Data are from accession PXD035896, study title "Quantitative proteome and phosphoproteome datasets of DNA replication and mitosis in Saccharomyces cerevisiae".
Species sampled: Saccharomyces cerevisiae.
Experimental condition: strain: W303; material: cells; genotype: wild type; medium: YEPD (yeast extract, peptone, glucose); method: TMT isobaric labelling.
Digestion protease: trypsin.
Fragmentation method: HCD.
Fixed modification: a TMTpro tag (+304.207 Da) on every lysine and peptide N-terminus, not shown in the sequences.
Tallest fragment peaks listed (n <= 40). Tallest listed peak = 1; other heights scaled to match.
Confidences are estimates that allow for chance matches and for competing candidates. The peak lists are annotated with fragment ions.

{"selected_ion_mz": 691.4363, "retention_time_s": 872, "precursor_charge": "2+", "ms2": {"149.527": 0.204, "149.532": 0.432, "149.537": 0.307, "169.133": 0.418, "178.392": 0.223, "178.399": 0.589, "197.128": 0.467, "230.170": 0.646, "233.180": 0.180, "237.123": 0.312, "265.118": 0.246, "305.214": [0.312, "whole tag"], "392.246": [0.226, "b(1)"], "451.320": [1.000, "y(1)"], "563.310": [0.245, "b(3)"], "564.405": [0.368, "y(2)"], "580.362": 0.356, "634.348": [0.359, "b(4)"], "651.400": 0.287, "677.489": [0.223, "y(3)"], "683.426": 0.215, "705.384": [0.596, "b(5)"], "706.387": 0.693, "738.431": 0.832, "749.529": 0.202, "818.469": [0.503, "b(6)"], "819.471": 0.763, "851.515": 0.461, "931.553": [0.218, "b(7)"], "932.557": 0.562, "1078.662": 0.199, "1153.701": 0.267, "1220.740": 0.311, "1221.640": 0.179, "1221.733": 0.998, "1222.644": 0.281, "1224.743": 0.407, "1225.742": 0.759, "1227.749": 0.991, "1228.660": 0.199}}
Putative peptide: SGNAAILK
Probability: 0.99
Mods: only the fixed ones; Calculated mass: 1380.8586 Da; Precursor error: -0.4 ppm; Bonds covered: 6 of 7; Source protein: Gamma-glutamyl phosphate reductase (PRO2, P54885)